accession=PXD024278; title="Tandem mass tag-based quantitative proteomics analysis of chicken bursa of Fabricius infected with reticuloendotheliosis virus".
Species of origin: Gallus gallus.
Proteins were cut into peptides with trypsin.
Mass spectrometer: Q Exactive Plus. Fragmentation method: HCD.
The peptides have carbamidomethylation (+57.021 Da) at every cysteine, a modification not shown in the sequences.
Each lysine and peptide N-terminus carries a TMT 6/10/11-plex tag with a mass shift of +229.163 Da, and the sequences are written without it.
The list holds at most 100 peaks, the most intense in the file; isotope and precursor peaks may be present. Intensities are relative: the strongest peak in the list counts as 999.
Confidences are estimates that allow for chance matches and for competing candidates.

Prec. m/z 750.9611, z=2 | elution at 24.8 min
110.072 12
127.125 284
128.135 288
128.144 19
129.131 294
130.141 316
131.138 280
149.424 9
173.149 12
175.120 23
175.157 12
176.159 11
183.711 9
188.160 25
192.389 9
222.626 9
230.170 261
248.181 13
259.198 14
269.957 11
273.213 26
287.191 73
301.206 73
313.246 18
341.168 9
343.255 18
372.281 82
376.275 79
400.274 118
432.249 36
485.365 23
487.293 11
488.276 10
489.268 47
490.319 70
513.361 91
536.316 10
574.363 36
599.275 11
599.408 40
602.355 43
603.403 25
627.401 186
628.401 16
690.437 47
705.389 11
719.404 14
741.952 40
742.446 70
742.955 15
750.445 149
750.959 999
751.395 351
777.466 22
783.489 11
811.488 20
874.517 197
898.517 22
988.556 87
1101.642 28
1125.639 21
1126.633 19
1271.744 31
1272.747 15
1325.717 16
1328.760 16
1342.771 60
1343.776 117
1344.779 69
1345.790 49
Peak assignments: 376.275 y1 +K, 490.319 y2 +N, 603.403 y3 +L, 690.437 y4 +S, 777.466 y5 +S, 874.517 y6 +P, 988.556 y7 +N, 1101.642 y8 +L, 287.191 b1 +G, 400.274 b2 +L, 513.361 b3 +L, 627.401 b4 +N, 811.488 b6 +PS, 898.517 b7 +S, 1125.639 b9 +LN, 259.198 a1, 372.281 a2, 485.365 a3, 599.408 a4, 783.489 a6, 741.952 precursor-H2O++, 742.446 precursor-NH3++, 750.959 precursor++, 230.170 intact tag, 127.125 reporter, 128.135 reporter, 129.131 reporter, 130.141 reporter, 131.138 reporter, 628.401 b4 isotope, 1126.633 b9 isotope
Peptide candidates:
  GLLNPSSLNK	99%
Precursor mass error: -0.1 ppm | Matched intensity: 74% | Bond coverage: 9 of 9 | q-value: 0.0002 | Measured neutral mass: 1499.908 Da